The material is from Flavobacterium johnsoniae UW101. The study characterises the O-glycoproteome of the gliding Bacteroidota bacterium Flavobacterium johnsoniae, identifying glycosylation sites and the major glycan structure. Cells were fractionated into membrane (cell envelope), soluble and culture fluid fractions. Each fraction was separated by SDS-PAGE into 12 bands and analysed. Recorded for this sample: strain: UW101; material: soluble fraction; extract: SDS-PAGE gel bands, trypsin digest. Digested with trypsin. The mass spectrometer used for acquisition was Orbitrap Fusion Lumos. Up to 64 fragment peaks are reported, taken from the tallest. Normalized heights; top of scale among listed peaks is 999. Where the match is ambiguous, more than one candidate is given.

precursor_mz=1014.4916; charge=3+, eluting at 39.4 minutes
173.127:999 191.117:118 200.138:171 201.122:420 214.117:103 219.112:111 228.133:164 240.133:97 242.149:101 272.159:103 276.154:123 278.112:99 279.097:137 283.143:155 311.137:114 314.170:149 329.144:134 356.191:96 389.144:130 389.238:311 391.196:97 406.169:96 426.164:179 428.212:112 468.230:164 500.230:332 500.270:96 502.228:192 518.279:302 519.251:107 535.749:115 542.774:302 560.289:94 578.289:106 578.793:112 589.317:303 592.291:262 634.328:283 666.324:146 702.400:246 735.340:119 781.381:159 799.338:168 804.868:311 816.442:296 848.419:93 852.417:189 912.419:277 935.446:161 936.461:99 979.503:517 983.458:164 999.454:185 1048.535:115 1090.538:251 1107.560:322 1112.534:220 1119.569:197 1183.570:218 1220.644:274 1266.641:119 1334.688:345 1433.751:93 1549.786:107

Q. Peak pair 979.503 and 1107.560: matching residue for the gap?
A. It works out to 128.057, which fits glutamine (Q) (residue mass 128.059).

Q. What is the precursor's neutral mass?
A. 3040.453 Da, found by subtracting 1.00728 from the m/z and multiplying the difference by 3.

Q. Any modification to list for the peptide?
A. Yes: oxidation on M9.

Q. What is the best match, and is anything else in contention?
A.
* SLADKHEAM[Oxidation]IAFYDVNIQYNLAELEK (99%)

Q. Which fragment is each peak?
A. y2 = 276.154 | y3 = 389.238 | y4 = 518.279 | y5 = 589.317 | y6 = 702.400 | y7 = 816.442 | y8 = 979.503 | y9 = 1107.560 | y10 = 1220.644 | y11 = 1334.688 | y12 = 1433.751 | b2 = 201.122 | b3 = 272.159 | b7 = 781.381 | b7++ = 391.196 | b8 = 852.417 | b9 = 999.454 | b9++ = 500.230 | b10 = 1112.534 | b11 = 1183.570 | b11++ = 592.291 | b14++ = 804.868 | y4-H2O = 500.270 | y9-NH3 = 1090.538 | b6-H2O = 634.328 | b10-CH4SO = 1048.535 | b11-CH4SO = 1119.569 | b12-CH4SO = 1266.641 | a2 = 173.127 | AF-CO internal = 191.117 | NI-CO internal = 200.138 | VN internal = 214.117 | AF internal = 219.112 | NI internal = 228.133 | IQ internal = 242.149 | YN internal = 278.112 | YD internal = 279.097 | FY-CO internal = 283.143 | FY internal = 311.137 | LAE internal = 314.170 | DVN internal = 329.144 | NIQ internal = 356.191 | QYN internal = 406.169 | FYD internal = 426.164 | NLAE internal = 428.212 | NIQY internal = 519.251

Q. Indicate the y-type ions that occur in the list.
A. y2, y3, y4, y5, y6, y7, y8, y9, y10, y11 and y12.